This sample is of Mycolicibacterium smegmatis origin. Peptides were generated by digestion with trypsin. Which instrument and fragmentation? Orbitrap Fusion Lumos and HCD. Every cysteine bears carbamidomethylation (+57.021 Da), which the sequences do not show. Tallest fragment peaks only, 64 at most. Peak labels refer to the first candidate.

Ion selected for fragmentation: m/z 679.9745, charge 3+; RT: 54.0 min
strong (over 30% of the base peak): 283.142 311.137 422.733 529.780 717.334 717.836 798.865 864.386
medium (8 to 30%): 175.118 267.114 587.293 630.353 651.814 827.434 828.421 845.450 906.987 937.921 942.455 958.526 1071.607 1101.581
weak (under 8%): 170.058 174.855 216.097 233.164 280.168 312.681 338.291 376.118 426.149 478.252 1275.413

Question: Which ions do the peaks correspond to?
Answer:
175.118	y1
280.168	y4²⁺
283.142	a2
311.137	b2
376.118	internal-MED
422.733	y7²⁺
426.149	internal-MYM
529.780	y9²⁺
587.293	y10²⁺
651.814	y11²⁺
717.334	y12²⁺
717.836	y12²⁺+i
798.865	y13²⁺
827.434	y7-NH3
864.386	y14²⁺
937.921	y15²⁺
942.455	y8-NH3

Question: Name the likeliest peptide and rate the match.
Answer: YFMYMEDVDLGDRLDR - 99%

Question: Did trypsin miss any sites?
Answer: Uncut after R13; total 1.